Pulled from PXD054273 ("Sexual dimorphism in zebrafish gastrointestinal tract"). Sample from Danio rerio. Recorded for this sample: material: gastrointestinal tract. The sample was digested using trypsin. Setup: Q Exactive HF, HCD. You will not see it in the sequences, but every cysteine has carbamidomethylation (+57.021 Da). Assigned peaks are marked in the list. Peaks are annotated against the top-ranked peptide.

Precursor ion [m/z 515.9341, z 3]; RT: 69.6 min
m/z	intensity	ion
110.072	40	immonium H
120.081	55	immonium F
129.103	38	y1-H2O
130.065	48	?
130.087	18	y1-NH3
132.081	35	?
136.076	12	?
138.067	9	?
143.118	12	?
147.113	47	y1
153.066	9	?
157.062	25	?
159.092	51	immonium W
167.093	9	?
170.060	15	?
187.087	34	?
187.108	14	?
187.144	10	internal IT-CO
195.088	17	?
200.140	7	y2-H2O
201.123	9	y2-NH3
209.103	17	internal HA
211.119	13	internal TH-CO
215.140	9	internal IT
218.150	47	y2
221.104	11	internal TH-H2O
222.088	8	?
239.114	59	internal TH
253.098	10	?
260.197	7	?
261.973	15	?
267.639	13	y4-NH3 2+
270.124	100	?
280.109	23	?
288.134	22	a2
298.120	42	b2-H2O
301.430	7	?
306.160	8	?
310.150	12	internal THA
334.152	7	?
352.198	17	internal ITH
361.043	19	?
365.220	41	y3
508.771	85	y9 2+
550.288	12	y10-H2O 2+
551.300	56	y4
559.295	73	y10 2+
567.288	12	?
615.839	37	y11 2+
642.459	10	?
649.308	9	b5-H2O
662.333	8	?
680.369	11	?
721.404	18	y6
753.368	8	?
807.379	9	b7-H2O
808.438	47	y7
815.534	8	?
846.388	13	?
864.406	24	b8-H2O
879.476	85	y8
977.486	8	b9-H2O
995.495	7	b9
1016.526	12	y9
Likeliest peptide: EWITHASGIWFAK - high, 99%
Modified residues: none
Monoisotopic mass: 1544.7776 Da
Error: +1.9 ppm
Share of listed intensity explained: 67%
Bond coverage: 10 of 12
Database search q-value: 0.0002
Protein: Carboxypeptidase A1 (cpa1, Q4VBJ2)
Position in protein: 181-193
Protein's organism: Danio rerio
Precursor neutral mass: 1544.780 Da
Order not shown by the fragments: E1-W2, G8-I9